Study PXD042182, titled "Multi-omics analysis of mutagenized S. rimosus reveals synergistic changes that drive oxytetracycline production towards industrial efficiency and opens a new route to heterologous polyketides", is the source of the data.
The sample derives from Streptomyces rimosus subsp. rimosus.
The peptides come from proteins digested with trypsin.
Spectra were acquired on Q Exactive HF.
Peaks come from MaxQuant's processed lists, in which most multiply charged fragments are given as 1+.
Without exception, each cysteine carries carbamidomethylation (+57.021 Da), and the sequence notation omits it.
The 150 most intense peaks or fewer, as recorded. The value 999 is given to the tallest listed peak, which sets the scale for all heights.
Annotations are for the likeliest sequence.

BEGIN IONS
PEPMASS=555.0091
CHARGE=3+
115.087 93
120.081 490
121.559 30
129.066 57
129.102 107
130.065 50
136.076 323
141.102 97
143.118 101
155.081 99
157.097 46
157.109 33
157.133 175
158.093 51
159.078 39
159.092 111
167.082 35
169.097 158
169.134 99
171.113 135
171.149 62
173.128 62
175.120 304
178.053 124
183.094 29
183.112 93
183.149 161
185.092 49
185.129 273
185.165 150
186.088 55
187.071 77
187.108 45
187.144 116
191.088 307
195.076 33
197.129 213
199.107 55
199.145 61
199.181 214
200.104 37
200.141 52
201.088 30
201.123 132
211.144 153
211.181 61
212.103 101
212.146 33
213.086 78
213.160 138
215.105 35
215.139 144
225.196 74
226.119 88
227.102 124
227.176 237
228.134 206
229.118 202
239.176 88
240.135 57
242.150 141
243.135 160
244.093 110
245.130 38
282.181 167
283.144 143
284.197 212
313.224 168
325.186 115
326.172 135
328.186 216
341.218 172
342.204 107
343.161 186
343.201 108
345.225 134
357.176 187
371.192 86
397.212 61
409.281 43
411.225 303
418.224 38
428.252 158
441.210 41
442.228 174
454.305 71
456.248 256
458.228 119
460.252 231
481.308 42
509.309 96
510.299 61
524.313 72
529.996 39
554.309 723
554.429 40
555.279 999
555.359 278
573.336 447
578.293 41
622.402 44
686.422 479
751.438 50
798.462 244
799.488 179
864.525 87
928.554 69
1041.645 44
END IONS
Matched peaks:
  175.120 y1
  345.225 y3
  460.252 y4
  573.336 y5
  686.422 y6
  928.554 y8
  1041.645 y9
  171.113 b2
  228.134 b3
  341.218 b4
  454.305 b5
  622.402 b7
  864.525 b9
  157.109 y1-H2O
  158.093 y1-NH3
  143.118 a2
  200.141 a3
  313.224 a4
  282.181 internal-IPA
  284.197 internal-GLI
  342.204 internal-ILD
  411.225 internal-PALE
  524.313 internal-PALEI
Assignment: LGGLIPALEIILDAVR, probability 99%
Modified residues: none; Share of listed intensity explained: 25%; Bond coverage: 12 of 15; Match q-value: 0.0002; From protein: Aminodeoxyfutalosine deaminase (SRIMR7_22205, A0ABY3Z525); Taxon: Streptomyces rimosus